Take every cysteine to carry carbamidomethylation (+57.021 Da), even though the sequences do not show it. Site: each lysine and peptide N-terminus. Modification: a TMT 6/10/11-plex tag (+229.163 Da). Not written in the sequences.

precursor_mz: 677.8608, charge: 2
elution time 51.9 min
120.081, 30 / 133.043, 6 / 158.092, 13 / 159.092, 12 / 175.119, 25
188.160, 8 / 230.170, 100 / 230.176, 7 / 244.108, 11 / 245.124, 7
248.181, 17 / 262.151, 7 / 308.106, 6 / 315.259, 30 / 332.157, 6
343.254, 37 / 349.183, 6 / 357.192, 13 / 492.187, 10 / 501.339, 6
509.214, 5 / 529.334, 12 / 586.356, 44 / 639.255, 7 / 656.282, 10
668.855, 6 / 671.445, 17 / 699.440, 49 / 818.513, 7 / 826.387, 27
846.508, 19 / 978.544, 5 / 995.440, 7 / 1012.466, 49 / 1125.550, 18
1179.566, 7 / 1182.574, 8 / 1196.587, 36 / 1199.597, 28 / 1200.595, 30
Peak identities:
* 175.119 = y1 +R
* 262.151 = y2 +S
* 349.183 = y3 +S
* 509.214 = y4 +C
* 656.282 = y5 +F
* 826.387 = y7 +GL
* 1012.466 = y8 +W
* 343.254 = b1 +L
* 529.334 = b2 +W
* 586.356 = b3 +G
* 699.440 = b4 +L
* 846.508 = b5 +F
* 158.092 = y1-NH3
* 245.124 = y2-NH3
* 332.157 = y3-NH3
* 492.187 = y4-NH3
* 639.255 = y5-NH3
* 995.440 = y8-NH3
* 315.259 = a1
* 501.339 = a2
* 671.445 = a4
* 818.513 = a5
* 668.855 = p-H2O²⁺
* 244.108 = int(WG)
* 308.106 = int(FC)
* 357.192 = int(WGL)
* 120.081 = imm F
* 133.043 = imm C(cam)
* 159.092 = imm W
* 230.170 = tag ion
Proposed peptide: LWGLFCSSR - 0.99
Modifications: only the fixed ones; Elemental formula: C59[13C]4H96N15[15N]O15S; Precursor mass error: +0.3 ppm; Explained intensity: 78%; Bond coverage: 8 of 8; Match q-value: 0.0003; Organism: Rattus norvegicus; Order not shown by the fragments: none

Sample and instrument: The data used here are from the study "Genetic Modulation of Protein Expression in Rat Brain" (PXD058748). The sample was sourced from Rattus norvegicus. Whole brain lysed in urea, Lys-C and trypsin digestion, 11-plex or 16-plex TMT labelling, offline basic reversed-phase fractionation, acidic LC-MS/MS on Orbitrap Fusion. Conditions of this sample: material: whole brain. The digesting enzyme was trypsin. The fragmentation method was HCD, and the measurements were made on Orbitrap Fusion.